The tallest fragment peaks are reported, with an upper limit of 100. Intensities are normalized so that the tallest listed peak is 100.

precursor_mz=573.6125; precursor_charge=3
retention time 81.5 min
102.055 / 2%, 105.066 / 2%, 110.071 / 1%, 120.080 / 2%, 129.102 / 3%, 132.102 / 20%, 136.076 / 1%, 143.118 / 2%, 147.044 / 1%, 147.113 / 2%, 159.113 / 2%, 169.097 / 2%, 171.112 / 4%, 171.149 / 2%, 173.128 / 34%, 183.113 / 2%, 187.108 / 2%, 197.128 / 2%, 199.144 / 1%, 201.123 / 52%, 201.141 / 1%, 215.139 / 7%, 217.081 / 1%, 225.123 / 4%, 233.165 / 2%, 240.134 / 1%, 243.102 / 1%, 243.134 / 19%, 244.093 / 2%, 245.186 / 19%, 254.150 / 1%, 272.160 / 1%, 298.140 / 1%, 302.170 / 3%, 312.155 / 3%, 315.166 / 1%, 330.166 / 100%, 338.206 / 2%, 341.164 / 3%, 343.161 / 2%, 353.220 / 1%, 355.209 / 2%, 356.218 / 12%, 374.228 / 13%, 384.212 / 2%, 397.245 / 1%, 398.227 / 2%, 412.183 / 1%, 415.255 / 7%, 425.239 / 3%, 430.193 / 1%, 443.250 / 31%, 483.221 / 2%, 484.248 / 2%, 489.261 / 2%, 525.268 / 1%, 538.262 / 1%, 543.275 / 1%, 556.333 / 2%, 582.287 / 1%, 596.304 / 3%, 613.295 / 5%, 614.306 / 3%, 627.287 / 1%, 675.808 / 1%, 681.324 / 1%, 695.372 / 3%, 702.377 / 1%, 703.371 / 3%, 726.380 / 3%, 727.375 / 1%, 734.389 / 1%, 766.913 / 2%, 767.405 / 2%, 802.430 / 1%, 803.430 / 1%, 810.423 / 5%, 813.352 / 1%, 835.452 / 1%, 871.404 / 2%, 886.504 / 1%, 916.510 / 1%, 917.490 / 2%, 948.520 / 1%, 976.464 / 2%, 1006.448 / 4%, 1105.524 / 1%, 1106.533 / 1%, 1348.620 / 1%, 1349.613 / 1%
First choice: IGTVGDAESYIEEHAK (leaning)
Measured neutral mass: 1717.816 Da
Marked peaks: y1+ = 147.113 | y3+ = 355.209 | y4+ = 484.248 | y5+ = 613.295 | y6+ = 726.380 | y8+ = 976.464 | y9+ = 1105.524 | y12+ = 1348.620 | b2+ = 171.112 | b3+ = 272.160 | b6+ = 543.275 | b7+ = 614.306 | b11+ = 1106.533 | y1-H2O+ = 129.102 | y2-NH3+ = 201.123 | y5-H2O++ = 298.140 | b3-H2O+ = 254.150 | b4-H2O+ = 353.220 | b6-H2O+ = 525.268 | b7-H2O+ = 596.304 | a2+ = 143.118 | int(GDA) = 244.093 | int(GTVG) = 315.166 | int(VGDA) = 343.161 | immonium E = 102.055 | immonium H = 110.071 | immonium Y = 136.076 | y12+ isotope = 1349.613

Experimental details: The peptides result from digestion with trypsin. Fragment spectra were generated by HCD and measured on Orbitrap Exploris 480.